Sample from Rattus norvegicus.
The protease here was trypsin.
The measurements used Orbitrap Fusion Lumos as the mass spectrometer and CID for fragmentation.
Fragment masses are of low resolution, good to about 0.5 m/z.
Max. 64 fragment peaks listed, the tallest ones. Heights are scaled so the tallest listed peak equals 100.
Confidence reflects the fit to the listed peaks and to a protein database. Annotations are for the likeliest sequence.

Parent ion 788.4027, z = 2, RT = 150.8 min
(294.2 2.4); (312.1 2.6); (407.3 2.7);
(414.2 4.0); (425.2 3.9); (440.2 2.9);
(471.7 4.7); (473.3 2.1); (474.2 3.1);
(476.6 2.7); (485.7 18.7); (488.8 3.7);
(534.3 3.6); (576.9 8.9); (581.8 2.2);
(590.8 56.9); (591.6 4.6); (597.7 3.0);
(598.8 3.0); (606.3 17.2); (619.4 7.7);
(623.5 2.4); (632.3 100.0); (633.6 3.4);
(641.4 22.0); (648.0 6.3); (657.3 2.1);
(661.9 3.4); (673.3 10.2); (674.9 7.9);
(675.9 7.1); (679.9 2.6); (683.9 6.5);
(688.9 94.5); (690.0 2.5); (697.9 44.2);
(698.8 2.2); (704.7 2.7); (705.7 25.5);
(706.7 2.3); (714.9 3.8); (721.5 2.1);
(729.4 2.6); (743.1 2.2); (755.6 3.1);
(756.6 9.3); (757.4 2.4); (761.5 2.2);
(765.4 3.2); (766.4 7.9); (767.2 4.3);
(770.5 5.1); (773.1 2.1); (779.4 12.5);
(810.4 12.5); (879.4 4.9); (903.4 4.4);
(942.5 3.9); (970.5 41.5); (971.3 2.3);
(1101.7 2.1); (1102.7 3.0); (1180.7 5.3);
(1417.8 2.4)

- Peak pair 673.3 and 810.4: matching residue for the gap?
  Subtraction gives 137.1, which matches the residue mass of histidine (H) (137.1).

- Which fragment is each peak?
  b2 414.2, b7^2 485.7, b9^2 590.8, y5 606.3, b10-H2O^2 632.3, b10^2 641.4, b5 673.3, b11-H2O^2 688.9, b11^2 697.9, y6 766.4, precursor-H2O^2 779.4, b6 810.4, y7 903.4, a7 942.5, b7 970.5, b7+i 971.3, b9 1180.7

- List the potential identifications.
  (+229.16)-ALGSDHC(+57.02)PITLY
Reliability: 99%

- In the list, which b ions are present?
  b2, b5, b6, b7, b9, b10 and b11.